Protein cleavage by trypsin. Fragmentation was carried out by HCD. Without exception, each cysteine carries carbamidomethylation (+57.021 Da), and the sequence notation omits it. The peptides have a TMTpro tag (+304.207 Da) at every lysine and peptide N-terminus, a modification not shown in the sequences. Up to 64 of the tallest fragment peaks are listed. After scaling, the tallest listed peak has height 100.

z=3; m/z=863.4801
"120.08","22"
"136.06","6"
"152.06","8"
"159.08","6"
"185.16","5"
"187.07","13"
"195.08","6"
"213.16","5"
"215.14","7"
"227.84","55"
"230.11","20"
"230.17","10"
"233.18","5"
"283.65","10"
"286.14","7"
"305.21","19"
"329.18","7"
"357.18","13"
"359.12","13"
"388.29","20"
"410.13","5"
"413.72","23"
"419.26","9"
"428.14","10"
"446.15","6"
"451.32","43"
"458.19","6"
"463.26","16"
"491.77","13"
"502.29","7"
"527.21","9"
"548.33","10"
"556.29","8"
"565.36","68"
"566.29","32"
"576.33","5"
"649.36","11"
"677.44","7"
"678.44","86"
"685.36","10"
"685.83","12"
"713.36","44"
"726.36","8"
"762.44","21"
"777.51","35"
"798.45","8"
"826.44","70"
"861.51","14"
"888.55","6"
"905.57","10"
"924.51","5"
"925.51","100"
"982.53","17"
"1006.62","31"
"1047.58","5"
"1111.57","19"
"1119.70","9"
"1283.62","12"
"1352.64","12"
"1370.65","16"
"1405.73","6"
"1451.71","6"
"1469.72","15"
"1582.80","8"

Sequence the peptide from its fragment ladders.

The precursor is at m/z 863.4801, its charge is 3+, and its neutral mass is 2587.418 Da.

y ions: C-terminus first, starting mass water plus a proton (19.018):
y1 451.32: +432.30 = K(+304.21)
y2 565.36: +114.04 = N
y3 678.44: +113.08 = L/I
y4 777.51: +99.07 = V
y5 905.57: +128.06 = Q
y6 1006.62: +101.05 = T
y7 1119.70: +113.08 = L/I
Subtracting the last y ion from MH+: 1468.73 = an open gap

The b series is read from the N-terminus and starts from a proton (1.007):
b1 419.26: +418.25 = N with the terminal +304.21
b2 566.29: +147.03 = M(+15.99)
b3 713.36: +147.07 = F
b4 826.44: +113.08 = L/I
b5 925.51: +99.07 = V
b6 982.53: +57.02 = G
b7 1111.57: +129.04 = E
b9 1283.62: +172.05 = a gap that fits D + G (order open)
b10 1370.65: +87.03 = S
b11 1469.72: +99.07 = V
b12 1582.80: +113.08 = L/I

Sequence with mass gaps: NM(ox)FLVGE[172.05]SVLTQVLNK. Mass does not tell L from I, so L stands for either.

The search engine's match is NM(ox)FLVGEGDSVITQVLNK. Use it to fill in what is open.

172.05: GD, 172.048 by calculation
Total: 2587.418 Da calculated, 2587.418 Da from the precursor.

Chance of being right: 99%
Annotation: y1+ (451.32), y2+ (565.36), y3+ (678.44), y4+ (777.51), y5+ (905.57), y6+ (1006.62), y7+ (1119.70), b1+ (419.26), b2+ (566.29), b3+ (713.36), b4+ (826.44), b5+ (925.51), b6+ (982.53), b7+ (1111.57), b9+ (1283.62), b10+ (1370.65), b11+ (1469.72), b12+ (1582.80), y2-NH3+ (548.33), y5-NH3+ (888.55), b2-CH4SO+ (502.29), b3-CH4SO+ (649.36), b4-CH4SO+ (762.44), b5-CH4SO+ (861.51), b7-CH4SO+ (1047.58), b10-H2O+ (1352.64), b11-CH4SO+ (1405.73), b11-H2O+ (1451.71), a3+ (685.36), a4+ (798.45), internal GE-CO (159.08), internal LV-CO (185.16), internal GE (187.07), internal LV (213.16), internal IT (215.14), internal TQ (230.11), internal VGE (286.14), internal TQV (329.18), internal GEGD (359.12), immonium F (120.08), intact tag (305.21)